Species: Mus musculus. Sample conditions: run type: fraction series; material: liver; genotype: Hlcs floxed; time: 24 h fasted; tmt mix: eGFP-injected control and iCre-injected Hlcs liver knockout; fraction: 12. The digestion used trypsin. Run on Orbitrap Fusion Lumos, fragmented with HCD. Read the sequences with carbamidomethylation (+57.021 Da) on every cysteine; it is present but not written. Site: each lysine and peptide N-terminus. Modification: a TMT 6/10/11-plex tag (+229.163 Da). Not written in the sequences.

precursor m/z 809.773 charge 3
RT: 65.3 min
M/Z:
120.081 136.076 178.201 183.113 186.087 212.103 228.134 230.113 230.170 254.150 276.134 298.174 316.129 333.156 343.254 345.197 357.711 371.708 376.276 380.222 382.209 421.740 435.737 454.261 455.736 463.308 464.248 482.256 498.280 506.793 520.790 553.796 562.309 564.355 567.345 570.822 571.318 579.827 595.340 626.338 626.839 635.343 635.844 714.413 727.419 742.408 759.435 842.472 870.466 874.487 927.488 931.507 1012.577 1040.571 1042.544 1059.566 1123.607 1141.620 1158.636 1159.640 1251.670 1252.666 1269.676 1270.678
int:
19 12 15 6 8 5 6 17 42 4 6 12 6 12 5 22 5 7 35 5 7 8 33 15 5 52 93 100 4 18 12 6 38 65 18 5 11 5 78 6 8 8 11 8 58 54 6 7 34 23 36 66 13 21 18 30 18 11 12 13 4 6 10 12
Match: DHIFQGLTQVQGFYTSK
Confidence: firm
Molecular formula: C106[13C]8H173N25[15N]2O31
Monoisotopic mass: 2426.3000 Da
Matched intensity: 93%
From protein: Dihydropyrimidine dehydrogenase [NADP(+)] (Dpyd, Q8CHR6)
Precursor neutral mass: 2426.297 Da
Stretches of unproven order: none
Assignments:
ion	m/z
F immonium	120.081
Y immonium	136.076
int(QG)	186.087
int(TQ-18)	212.103
int(QV)	228.134
int(TQ)	230.113
intact tag	230.170
int(FQ)	276.134
b3^2	298.174
int(FQG)	333.156
b1	345.197
b4^2	371.708
y1	376.276
b5^2	435.737
a2	454.261
b6-17^2	455.736
y2	463.308
b6^2	464.248
b2	482.256
b7^2	520.790
b8-18^2	562.309
y3	564.355
a3	567.345
y8-18^2	570.822
b8^2	571.318
y8^2	579.827
b3	595.340
b9-18^2	626.338
b9-18^2 M+1	626.839
b9^2	635.343
b9^2 M+1	635.844
a4	714.413
y4	727.419
b4	742.408
a5	842.472
b5	870.466
y5	874.487
b6	927.488
y6	931.507
a7	1012.577
b7	1040.571
y7-17	1042.544
y7	1059.566
b8-18	1123.607
b8	1141.620
y8	1158.636
y8 M+1	1159.640
b9-18	1251.670
b9-18 M+1	1252.666
b9	1269.676
b9 M+1	1270.678